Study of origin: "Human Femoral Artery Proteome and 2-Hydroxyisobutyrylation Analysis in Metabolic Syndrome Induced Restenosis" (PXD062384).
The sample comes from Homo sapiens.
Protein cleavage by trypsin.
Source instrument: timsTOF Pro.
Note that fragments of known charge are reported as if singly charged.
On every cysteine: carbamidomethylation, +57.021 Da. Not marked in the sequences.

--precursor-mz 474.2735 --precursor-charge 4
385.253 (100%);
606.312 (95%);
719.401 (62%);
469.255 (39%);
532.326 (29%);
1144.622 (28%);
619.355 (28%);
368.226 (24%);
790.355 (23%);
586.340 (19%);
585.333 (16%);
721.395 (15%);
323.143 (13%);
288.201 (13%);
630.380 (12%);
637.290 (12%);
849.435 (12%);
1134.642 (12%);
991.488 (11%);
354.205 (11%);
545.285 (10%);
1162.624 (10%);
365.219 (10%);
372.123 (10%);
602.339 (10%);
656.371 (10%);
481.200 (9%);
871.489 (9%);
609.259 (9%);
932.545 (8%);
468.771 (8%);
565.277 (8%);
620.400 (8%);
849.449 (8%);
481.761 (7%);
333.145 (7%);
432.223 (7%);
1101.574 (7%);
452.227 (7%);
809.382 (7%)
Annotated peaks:
y2: 288.201
y3: 385.253
y4: 532.326
y5: 619.355
y8: 932.545
b7(2+): 432.223
b8(2+): 481.761
b10: 1162.624
y3-17: 368.226
y5-17: 602.339
b10-18: 1144.622
a10: 1134.642
Call: IIKPCNHVLSLSFPIR, 0.90
PTMs: only the fixed ones
Error: -0.5 ppm
Matched intensity: 37%
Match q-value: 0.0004
Order not fixed by the main ion series: I1-H7, L9-S10, I15-R16